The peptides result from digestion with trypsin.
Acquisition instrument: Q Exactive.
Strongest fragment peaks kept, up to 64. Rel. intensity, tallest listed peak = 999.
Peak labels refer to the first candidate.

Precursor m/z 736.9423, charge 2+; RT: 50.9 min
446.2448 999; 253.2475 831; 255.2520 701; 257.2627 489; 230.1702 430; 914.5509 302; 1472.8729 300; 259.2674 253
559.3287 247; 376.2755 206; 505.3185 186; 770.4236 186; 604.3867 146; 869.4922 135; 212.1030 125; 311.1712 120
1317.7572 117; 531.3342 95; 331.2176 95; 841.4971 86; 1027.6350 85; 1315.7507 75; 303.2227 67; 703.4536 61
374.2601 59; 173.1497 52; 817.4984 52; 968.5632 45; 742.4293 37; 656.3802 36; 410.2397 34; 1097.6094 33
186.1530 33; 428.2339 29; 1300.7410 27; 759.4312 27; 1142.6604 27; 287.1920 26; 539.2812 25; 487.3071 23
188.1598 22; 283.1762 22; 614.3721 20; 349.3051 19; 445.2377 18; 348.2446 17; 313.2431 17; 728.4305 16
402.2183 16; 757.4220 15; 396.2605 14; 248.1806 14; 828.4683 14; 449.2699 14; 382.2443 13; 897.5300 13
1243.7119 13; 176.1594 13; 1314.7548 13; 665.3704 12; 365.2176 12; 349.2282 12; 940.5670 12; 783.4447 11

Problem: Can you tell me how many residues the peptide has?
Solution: 9 residues long.

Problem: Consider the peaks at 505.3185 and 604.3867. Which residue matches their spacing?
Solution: That is a gap of 99.0682, so it matches valine (V) (residue mass 99.0684).

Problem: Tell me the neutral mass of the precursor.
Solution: 1471.870 Da, the result of (m/z minus 1.00728) times 2.

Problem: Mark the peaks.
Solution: 212.1030 [int PN] | 230.1702 [cleaved tag] | 303.2227 [a1] | 311.1712 [int PNV] | 331.2176 [b1] | 376.2755 [y1] | 410.2397 [int PNVV] | 428.2339 [b2-H2O] | 446.2448 [b2] | 449.2699 [y6-NH3++] | 487.3071 [y2-H2O] | 505.3185 [y2] | 531.3342 [a3] | 539.2812 [int PNVVE] | 559.3287 [b3] | 604.3867 [y3] | 656.3802 [b4] | 703.4536 [y4] | 728.4305 [p-NH3++] | 742.4293 [a5] | 770.4236 [b5] | 817.4984 [y5] | 841.4971 [a6] | 869.4922 [b6] | 897.5300 [y6-NH3] | 914.5509 [y6] | 940.5670 [a7] | 968.5632 [b7] | 1027.6350 [y7] | 1097.6094 [b8] | 1142.6604 [y8] | 1472.8729 [p]

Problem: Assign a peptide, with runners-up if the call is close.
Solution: {"[+229.1629]-TDLPNVVEK[+229.1629]": "99%"}

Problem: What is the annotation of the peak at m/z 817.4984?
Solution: m/z 817.4984 is assigned as y5, that is, the last 5 residues (NVVEK), charge 1+.

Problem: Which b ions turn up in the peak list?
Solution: b1, b2, b3, b4, b5, b6, b7 and b8.